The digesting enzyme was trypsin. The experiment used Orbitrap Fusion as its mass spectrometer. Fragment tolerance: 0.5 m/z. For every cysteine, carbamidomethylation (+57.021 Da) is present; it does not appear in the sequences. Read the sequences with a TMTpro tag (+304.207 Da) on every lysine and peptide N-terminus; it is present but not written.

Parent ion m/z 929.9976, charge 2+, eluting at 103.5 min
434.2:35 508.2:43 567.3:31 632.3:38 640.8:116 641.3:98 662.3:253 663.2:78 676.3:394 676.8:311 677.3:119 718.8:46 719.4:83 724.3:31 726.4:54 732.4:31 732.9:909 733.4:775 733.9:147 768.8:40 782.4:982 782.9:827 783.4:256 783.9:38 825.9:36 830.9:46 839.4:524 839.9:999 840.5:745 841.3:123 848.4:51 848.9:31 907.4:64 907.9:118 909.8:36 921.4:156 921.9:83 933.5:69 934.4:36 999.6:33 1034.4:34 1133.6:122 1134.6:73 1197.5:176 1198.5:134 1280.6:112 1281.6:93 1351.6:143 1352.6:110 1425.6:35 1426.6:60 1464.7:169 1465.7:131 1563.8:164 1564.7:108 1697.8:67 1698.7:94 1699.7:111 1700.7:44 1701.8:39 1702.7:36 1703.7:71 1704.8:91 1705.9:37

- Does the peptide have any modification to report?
  The answer is no.

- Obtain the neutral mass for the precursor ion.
  It is 1857.981 Da, since (m/z − 1.00728) × 2 gives that value.

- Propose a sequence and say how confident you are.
  ELDRDTVFALVNY 0.99

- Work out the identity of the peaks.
  434.2: b1 | 508.2: y4 | 567.3: b7(2+) | 640.8: b8(2+) | 662.3: b3 | 663.2: b3 isotope | 676.3: b9(2+) | 726.4: y6 | 732.9: b10(2+) | 782.4: b11(2+) | 839.9: b12(2+) | 921.9: prec-NH3(2+) | 933.5: b5 | 934.4: b5 isotope | 1034.4: b6 | 1133.6: b7 | 1134.6: b7 isotope | 1197.5: y10 | 1198.5: y10 isotope | 1280.6: b8 | 1281.6: b8 isotope | 1351.6: b9 | 1352.6: b9 isotope | 1425.6: y12 | 1464.7: b10 | 1465.7: b10 isotope | 1563.8: b11 | 1564.7: b11 isotope

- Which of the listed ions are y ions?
  y4, y6, y10 and y12.

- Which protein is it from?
  Alpha-1-antitrypsin (SERPINA1, F6U0C8), residues 239 to 251 (other genes whose proteins hold it: 1).

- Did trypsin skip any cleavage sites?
  Missed cleavages: 1; C-terminal to R4.